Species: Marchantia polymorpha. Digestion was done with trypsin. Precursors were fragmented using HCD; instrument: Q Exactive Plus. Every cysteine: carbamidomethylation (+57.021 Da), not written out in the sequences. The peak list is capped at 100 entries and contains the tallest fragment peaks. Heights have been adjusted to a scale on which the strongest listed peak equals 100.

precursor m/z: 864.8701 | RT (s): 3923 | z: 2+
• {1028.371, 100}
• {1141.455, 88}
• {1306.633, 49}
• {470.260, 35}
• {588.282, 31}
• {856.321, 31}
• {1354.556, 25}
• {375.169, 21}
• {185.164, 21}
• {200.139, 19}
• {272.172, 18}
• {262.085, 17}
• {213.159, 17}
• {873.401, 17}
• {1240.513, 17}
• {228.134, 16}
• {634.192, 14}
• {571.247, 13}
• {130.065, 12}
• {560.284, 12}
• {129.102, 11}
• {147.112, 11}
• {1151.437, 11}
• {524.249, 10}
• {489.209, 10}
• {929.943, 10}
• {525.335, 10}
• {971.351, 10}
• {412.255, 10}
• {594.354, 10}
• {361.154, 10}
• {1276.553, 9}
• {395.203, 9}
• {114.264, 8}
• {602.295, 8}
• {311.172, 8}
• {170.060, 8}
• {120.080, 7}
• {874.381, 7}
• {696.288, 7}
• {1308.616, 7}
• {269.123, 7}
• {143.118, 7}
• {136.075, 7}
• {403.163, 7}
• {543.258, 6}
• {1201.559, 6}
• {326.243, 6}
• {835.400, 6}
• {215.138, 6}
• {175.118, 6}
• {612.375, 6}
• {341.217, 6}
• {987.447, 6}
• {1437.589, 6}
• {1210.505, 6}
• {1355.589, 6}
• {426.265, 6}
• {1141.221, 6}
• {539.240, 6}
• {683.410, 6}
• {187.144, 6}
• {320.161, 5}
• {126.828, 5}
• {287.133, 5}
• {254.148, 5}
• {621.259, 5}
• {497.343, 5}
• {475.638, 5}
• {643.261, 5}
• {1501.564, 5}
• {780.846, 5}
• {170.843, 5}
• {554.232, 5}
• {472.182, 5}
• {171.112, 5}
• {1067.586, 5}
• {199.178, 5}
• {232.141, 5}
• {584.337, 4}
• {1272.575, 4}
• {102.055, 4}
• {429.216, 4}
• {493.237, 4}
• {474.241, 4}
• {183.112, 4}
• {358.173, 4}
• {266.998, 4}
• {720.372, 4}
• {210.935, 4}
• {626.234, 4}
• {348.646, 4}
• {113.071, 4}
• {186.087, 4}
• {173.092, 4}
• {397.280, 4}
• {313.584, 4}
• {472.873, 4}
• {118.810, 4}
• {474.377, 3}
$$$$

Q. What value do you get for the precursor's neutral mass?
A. A neutral mass of 1727.726 Da follows from (m/z − 1.00728) × 2.

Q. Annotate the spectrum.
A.
232.14	y2 +RG
395.20	y3 +Y
524.25	y4 +E
696.29	y6 +GD
856.32	y7 +C
971.35	y8 +D
1028.37	y9 +G
1141.46	y10 +I
1240.51	y11 +V
1354.56	y12 +N
228.13	b2 +NL
375.17	b3 +M(ox)
489.21	b4 +N
588.28	b5 +V
873.40	b8 +IGD
621.26	y5-H2O
311.17	b3-CH4SO
472.18	b4-NH3
571.25	b5-NH3
200.14	a2
560.28	a5
143.12	int IG-CO
171.11	int IG
185.16	int VI-CO
213.16	int VI
262.09	int M(ox)N
361.15	int M(ox)NV
102.06	E immonium
136.08	Y immonium

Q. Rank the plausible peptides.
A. NLM(ox)NVIGDCGDEYRG
Probability correct: 99%

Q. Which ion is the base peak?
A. It is y9 at m/z 1028.371: the last 9 residues (GDCGDEYRG), charge 1+.